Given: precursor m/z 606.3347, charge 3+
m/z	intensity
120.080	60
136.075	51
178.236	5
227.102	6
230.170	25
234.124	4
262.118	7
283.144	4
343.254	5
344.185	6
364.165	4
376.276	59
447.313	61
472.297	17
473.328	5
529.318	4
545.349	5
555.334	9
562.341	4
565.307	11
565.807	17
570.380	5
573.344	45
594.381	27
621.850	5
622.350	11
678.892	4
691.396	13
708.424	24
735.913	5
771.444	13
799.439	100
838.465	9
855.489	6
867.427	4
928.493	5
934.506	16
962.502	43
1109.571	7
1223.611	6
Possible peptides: {"(+229.16)-LETPEYFNFAK(+229.16)": "99%"}
Chemical formula: C81[13C]8H131N15[15N]2O23; Monoisotopic mass: 1815.9813 Da; Precursor mass error: +0.5 ppm; Intensity explained: 86%; Backbone bonds with an ion: 9 of 10; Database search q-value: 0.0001; Protein: medium-chain acyl-CoA ligase (ACSM3, A0ABI7Z2V9); Protein positions: 52-62; Protein's organism: Felis catus; Measured neutral mass: 1815.982 Da
Explained peaks: 120.08 = imm. F | 136.08 = imm. Y | 227.10 = internal PE | 230.17 = whole tag | 234.12 = internal FN-CO | 262.12 = internal FN | 343.25 = b1+ | 376.28 = y1+ | 447.31 = y2+ | 472.30 = b2+ | 545.35 = a3+ | 555.33 = b3-H2O+ | 573.34 = b3+ | 594.38 = y3+ | 691.40 = y4-NH3+ | 708.42 = y4+ | 771.44 = a5+ | 799.44 = b5+ | 838.47 = y5-NH3+ | 855.49 = y5+ | 934.51 = a6+ | 962.50 = b6+ | 1109.57 = b7+ | 1223.61 = b8+

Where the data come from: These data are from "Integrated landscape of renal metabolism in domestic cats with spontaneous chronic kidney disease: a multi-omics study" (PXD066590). organism=Felis catus. Sample conditions: material: kidney medulla. Proteolysis was carried out with trypsin. Spectrometer: Orbitrap Fusion Lumos.